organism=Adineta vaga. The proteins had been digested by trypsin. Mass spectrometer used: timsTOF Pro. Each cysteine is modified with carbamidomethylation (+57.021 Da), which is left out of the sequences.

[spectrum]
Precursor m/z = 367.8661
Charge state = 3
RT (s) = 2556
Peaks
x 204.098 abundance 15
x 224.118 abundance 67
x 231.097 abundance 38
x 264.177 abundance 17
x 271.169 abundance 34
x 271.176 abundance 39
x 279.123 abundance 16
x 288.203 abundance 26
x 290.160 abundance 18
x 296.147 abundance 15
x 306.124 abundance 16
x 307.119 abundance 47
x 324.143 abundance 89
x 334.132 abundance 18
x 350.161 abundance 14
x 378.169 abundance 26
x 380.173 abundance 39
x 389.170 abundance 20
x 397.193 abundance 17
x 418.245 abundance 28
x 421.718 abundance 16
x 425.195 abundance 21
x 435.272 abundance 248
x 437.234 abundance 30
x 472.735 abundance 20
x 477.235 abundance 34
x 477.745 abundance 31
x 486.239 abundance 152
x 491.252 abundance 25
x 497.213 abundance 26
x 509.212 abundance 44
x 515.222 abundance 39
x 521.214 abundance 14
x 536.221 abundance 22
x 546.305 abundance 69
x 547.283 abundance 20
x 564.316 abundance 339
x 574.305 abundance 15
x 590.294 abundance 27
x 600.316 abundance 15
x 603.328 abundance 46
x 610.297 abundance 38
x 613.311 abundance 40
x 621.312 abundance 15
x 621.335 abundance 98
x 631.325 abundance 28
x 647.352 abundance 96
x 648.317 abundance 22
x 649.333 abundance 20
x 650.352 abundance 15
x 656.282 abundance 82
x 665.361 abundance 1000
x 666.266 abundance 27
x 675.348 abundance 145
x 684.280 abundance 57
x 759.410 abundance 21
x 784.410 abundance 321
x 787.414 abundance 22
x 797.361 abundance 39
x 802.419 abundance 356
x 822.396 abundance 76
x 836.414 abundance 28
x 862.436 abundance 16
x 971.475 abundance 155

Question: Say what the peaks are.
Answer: 231.097: int. TE, 271.176: y(2)-NH3, 288.203: y(2), 378.169: int. TEF, 418.245: y(3)-NH3, 425.195: int. WHT, 435.272: y(3), 437.234: b(3), 486.239: y(7)-NH3 2+, 491.252: int. TEFL, 515.222: int. HTEF, 546.305: y(4)-H2O, 547.283: y(4)-NH3, 564.316: y(4), 647.352: y(5)-H2O, 665.361: y(5), 784.410: y(6)-H2O, 802.419: y(6), 971.475: y(7)-NH3

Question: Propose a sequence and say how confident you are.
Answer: LWHTEFLR, 0.99

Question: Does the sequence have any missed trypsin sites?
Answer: No missed sites.

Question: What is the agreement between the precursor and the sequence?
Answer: The calculated m/z equals 367.8662; accordingly, the error equals -0.2 ppm.

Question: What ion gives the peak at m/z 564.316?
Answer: The m/z 564.316 peak is y(4), meaning the last 4 residues (EFLR), charge 1+.

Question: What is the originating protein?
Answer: EF-hand domain-containing protein (BJG266_LOCUS36370, A0A815JBM0, Adineta steineri), residues 36 to 43; the same sequence is also encoded elsewhere (other genes: 3).